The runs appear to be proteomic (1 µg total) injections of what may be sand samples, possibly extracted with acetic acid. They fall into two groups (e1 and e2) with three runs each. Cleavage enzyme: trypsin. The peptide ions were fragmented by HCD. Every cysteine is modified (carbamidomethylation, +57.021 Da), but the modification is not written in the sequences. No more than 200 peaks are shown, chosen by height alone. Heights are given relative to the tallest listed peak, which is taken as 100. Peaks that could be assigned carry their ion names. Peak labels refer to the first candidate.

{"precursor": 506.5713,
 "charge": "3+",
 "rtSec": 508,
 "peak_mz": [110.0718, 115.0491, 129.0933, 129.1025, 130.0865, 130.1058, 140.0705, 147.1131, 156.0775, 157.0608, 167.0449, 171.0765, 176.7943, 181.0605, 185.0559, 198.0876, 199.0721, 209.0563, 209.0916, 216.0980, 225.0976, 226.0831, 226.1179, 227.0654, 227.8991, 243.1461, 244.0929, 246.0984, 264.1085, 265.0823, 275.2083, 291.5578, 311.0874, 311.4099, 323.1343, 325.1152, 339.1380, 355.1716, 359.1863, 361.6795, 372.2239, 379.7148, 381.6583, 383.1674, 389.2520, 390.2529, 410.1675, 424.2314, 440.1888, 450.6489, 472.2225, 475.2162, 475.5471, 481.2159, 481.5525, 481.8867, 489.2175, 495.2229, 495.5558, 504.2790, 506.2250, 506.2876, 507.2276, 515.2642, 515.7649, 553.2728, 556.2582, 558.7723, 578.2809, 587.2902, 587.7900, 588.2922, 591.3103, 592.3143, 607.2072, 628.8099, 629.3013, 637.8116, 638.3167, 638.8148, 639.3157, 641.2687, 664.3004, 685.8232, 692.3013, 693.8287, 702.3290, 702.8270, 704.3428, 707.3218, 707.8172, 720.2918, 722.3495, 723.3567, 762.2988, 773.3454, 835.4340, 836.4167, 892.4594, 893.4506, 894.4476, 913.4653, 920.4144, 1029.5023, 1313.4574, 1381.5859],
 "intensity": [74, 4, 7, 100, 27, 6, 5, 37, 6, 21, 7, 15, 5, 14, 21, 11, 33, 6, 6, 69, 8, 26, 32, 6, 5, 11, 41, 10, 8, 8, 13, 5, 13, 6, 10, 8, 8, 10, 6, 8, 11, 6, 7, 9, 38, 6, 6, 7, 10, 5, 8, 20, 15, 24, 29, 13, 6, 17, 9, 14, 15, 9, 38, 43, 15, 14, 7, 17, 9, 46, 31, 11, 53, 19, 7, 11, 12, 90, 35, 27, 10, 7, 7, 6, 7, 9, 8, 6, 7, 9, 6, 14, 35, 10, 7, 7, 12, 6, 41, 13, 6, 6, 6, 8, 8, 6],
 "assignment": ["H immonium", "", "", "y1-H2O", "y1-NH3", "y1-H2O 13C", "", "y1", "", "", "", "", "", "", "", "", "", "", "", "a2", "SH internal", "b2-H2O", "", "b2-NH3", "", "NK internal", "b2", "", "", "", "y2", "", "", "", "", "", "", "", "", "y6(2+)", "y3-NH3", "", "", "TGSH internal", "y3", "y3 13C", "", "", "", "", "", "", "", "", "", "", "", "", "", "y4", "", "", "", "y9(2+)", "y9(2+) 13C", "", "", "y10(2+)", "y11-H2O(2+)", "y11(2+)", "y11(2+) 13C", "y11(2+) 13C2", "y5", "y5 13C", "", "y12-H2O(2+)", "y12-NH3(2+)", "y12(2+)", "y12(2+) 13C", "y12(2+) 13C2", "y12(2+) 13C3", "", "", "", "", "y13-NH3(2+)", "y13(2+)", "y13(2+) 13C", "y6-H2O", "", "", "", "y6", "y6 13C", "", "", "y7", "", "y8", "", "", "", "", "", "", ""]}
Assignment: NETGSHGLMSDNKK (confidence 0.99)
Elemental formula: C60H100N20O24S; Share of listed intensity explained: 60%; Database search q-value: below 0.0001; Neutral mass: 1516.692 Da